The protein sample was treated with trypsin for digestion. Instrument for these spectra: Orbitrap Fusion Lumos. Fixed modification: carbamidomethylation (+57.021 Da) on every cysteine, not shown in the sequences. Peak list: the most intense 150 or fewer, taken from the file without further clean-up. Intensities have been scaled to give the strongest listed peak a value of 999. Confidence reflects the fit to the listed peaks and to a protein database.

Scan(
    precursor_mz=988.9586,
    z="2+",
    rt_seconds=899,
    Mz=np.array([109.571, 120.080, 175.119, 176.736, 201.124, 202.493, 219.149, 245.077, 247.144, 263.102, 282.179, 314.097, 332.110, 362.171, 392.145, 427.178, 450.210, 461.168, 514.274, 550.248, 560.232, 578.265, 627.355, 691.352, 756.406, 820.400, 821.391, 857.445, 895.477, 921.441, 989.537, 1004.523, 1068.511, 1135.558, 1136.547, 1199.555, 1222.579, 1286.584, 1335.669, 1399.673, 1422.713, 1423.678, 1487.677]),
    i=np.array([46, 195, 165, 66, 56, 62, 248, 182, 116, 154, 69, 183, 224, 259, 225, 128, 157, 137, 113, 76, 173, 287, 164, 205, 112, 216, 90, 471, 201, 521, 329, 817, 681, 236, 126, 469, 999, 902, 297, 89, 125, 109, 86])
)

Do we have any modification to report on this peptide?
Yes. On the peptide: oxidation on M15.

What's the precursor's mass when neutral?
The calculation (m/z − 1.00728) × 2 returns 1975.903 Da.

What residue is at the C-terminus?
Arginine [R].

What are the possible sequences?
{"VFDESLSMFTELQQM[Oxidation]R": 0.99}

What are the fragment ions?
120.080 -> imm. F | 175.119 -> y1 | 201.124 -> int SL | 219.149 -> a2 | 245.077 -> int DE | 247.144 -> b2 | 263.102 -> int FD | 314.097 -> int DES-H2O | 332.110 -> int DES | 362.171 -> b3 | 392.145 -> int FDE | 450.210 -> y3 | 514.274 -> y4-CH4SO | 560.232 -> b5-H2O | 578.265 -> y4 | 627.355 -> y5-CH4SO | 691.352 -> y5 | 820.400 -> y6 | 857.445 -> y7-CH4SO | 921.441 -> y7 | 1068.511 -> y8 | 1135.558 -> y9-CH4SO | 1199.555 -> y9 | 1222.579 -> y10-CH4SO | 1286.584 -> b11 | 1335.669 -> y11-CH4SO | 1399.673 -> y11

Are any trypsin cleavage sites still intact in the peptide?
Zero.

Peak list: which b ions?
b2, b3 and b11.

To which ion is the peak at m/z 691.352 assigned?
m/z 691.352 is y5: the last 5 residues (LQQMR), charge 1+.

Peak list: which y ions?
y1, y3, y4, y5, y6, y7, y8, y9 and y11.